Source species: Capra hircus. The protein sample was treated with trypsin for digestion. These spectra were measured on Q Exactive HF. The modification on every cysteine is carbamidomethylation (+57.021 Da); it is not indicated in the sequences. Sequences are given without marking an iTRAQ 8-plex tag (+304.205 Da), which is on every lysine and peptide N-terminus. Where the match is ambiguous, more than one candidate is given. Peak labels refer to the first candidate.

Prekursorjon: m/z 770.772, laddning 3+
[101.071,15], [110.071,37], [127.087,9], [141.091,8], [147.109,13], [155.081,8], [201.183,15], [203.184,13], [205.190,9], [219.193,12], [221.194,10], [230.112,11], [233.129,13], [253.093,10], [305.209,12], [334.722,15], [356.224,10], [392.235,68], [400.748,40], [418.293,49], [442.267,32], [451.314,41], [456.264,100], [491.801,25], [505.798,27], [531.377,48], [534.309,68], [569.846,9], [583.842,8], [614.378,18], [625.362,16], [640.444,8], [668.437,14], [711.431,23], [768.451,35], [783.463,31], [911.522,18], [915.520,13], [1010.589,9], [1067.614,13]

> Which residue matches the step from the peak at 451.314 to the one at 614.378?
The match is tyrosine (Y): gap 163.064, residue mass 163.063.

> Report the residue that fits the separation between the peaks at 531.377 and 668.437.
The gap is 137.060, which matches histidine (H), residue mass 137.059.

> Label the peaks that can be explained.
m/z 101.07: imm(Q)
m/z 110.07: imm(H)
m/z 127.09: internal GP-CO
m/z 155.08: internal GP
m/z 230.11: internal TQ
m/z 253.09: internal HD
m/z 305.21: intact tag
m/z 334.72: b3++
m/z 392.24: b4++
m/z 418.29: b1
m/z 451.31: y1
m/z 456.26: b5++
m/z 505.80: b6++
m/z 531.38: b2
m/z 534.31: b7++
m/z 583.84: b8++
m/z 614.38: y2
m/z 625.36: b9-H2O++
m/z 640.44: a3
m/z 668.44: b3
m/z 711.43: y3
m/z 768.45: y4
m/z 783.46: b4
m/z 911.52: b5
m/z 915.52: y5
m/z 1010.59: b6
m/z 1067.61: b7

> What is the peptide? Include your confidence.
LLHDQVGVTQFGPYK, probability 99%